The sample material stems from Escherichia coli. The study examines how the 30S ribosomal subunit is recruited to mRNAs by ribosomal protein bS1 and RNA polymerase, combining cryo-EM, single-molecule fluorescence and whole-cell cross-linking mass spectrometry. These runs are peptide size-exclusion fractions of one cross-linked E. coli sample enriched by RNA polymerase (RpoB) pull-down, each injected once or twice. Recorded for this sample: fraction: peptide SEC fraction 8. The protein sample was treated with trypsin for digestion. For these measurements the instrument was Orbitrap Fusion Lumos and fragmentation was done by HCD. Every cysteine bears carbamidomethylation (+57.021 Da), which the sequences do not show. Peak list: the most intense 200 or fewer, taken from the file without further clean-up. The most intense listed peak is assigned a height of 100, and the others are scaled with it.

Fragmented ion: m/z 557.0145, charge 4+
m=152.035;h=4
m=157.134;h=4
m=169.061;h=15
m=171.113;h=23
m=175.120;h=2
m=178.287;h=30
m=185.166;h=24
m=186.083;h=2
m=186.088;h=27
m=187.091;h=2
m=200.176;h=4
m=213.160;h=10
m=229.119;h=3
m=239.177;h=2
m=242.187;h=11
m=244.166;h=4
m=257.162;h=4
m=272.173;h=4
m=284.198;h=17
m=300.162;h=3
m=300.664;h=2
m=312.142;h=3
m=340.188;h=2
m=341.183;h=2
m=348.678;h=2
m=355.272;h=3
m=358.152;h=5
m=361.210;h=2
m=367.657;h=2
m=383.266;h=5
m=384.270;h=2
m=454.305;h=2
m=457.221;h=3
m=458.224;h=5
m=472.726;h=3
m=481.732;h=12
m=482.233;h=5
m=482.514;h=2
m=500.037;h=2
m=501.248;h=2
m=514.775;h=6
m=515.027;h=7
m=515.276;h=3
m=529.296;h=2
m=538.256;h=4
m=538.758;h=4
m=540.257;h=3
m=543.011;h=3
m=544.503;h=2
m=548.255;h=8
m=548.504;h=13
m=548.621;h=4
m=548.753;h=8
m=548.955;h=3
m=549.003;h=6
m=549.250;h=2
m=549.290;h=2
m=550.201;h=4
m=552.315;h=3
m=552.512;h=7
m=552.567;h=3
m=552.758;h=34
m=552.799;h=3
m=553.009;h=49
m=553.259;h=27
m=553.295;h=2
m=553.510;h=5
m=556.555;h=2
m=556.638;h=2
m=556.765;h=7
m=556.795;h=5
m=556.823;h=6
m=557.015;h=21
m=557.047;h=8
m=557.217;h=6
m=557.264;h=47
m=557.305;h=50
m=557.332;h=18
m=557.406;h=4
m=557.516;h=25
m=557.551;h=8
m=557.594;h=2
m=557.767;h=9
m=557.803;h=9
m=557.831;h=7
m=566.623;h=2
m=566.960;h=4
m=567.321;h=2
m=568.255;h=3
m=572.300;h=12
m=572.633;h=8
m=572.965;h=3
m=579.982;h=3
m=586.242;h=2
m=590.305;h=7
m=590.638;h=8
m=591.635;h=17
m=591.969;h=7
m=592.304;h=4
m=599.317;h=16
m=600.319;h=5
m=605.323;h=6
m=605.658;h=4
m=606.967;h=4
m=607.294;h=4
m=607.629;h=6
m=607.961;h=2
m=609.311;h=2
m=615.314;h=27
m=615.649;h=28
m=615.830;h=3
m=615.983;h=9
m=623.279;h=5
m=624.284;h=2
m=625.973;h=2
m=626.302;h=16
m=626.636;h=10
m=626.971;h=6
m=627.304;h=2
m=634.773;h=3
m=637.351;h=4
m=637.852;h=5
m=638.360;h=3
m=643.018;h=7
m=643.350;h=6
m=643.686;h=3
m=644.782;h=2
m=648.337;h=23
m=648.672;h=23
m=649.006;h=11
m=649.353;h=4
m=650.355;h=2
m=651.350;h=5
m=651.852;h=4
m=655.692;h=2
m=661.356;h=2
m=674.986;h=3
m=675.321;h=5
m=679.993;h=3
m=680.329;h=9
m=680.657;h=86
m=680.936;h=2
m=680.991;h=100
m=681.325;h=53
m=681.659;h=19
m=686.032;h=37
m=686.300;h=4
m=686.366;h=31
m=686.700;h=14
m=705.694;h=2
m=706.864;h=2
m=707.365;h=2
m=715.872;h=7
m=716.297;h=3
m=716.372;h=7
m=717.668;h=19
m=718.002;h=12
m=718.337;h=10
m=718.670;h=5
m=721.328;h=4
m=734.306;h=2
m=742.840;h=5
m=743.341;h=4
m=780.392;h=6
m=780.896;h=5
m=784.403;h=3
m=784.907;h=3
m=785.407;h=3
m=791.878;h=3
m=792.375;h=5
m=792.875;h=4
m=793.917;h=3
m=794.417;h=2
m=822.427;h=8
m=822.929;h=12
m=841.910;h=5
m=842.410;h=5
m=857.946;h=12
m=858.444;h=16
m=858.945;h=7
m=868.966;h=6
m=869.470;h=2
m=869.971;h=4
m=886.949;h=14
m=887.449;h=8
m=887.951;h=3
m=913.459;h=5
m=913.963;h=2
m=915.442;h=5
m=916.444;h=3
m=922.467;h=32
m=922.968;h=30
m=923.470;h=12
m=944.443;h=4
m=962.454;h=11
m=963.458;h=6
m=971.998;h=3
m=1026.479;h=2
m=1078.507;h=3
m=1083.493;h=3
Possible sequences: {"GQYGHVVIDMYPLEPGSNPK, carrying an aluminium ion in place of three protons (+23.958 Da) at an undetermined site": 0.40}
Observed mass: 2224.029 Da
Marked peaks: b(2)-NH3 169.061 | b(2) 186.088 | b(2) isotope 187.091 | y(2) 244.166 | y(6)^2+ 300.162 | y(6)^2+ isotope 300.664 | y(3)-NH3 341.183 | YGH internal 358.152 | y(7)-H2O^2+ 367.657 | YGHV internal 457.221 | y(9)-H2O^2+ 472.726 | y(9)^2+ 481.732 | y(9)^2+ isotope 482.233 | precursor-H2O^4+ 552.512 | precursor-NH3^4+ 552.758 | precursor-NH3^4+ isotope 553.009 | precursor-NH3^4+ 2nd isotope 553.259 | precursor-NH3^4+ 3rd isotope 553.510 | precursor^4+ 557.015 | precursor^4+ isotope 557.264 | y(6) 599.317 | y(6) isotope 600.319 | y(17)^3+ 626.302 | y(17)^3+ isotope 626.636 | y(17)^3+ 2nd isotope 626.971 | y(17)^3+ 3rd isotope 627.304 | y(18)^3+ 680.657 | y(18)^3+ isotope 680.991 | y(18)^3+ 2nd isotope 681.325 | y(18)^3+ 3rd isotope 681.659 | y(12)^2+ 686.300 | y(7)-H2O 734.306 | y(13)^2+ 742.840 | y(13)^2+ isotope 743.341 | y(14)^2+ 792.375 | y(14)^2+ isotope 792.875 | y(15)^2+ 841.910 | y(15)^2+ isotope 842.410 | y(9)-H2O 944.443 | y(9) 962.454 | y(9) isotope 963.458 | b(10)-NH3 1083.493